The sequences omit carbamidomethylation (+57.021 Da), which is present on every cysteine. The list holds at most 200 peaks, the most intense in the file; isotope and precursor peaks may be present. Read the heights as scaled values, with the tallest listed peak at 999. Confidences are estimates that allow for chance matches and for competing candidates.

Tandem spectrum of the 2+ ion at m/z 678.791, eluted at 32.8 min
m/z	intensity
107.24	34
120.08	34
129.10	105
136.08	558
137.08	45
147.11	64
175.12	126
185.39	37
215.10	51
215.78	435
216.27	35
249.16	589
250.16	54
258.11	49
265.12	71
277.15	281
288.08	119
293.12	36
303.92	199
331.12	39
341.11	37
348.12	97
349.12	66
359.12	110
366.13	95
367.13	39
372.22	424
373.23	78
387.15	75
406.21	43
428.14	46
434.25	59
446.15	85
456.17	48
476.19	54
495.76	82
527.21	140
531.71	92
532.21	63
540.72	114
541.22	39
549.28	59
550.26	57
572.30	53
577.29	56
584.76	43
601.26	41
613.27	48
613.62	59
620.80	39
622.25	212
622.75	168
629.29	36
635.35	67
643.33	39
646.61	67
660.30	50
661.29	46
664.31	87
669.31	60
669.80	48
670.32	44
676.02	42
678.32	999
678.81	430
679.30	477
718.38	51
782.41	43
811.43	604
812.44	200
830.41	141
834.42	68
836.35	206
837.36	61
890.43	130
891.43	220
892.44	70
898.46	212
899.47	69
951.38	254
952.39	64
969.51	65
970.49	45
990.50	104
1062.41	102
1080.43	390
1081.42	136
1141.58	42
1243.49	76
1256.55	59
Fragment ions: 175.12 -> y1; 434.25 -> y3; 549.28 -> y4; 664.31 -> y5; 836.35 -> y7; 951.38 -> y8; 476.19 -> y8++; 1080.43 -> y9; 540.72 -> y9++; 1243.49 -> y10; 622.25 -> y10++; 277.15 -> b2; 1062.41 -> y9-H2O; 531.71 -> y9-H2O++; 249.16 -> a2; 288.08 -> int DGD; 136.08 -> imm. Y; 137.08 -> imm. Y iso1; 250.16 -> a2 iso1; 532.21 -> y9-H2O++ iso1; 541.22 -> y9++ iso1; 622.75 -> y10++ iso1; 837.36 -> y7 iso1; 952.39 -> y8 iso1; 1081.42 -> y9 iso1
Interpretation: IYEDGDDDMKR, probability 99%
Modifications: none
Calculated monoisotopic mass: 1355.5663 Da
Bonds covered: 8 of 10
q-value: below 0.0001
Source protein: Calcyclin-binding protein (Cacybp, Q9CXW3)
Protein positions: 199-209
Organism: Mus musculus
Residues the ladder does not order: G5-D6, M9-K10

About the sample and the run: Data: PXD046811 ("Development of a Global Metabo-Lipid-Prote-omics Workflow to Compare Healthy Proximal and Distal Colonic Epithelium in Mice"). The sample originates from Mus musculus. Sample conditions: genotype: wild type; health: healthy. Protease used: trypsin. Precursors were fragmented using HCD; instrument: Q Exactive HF-X.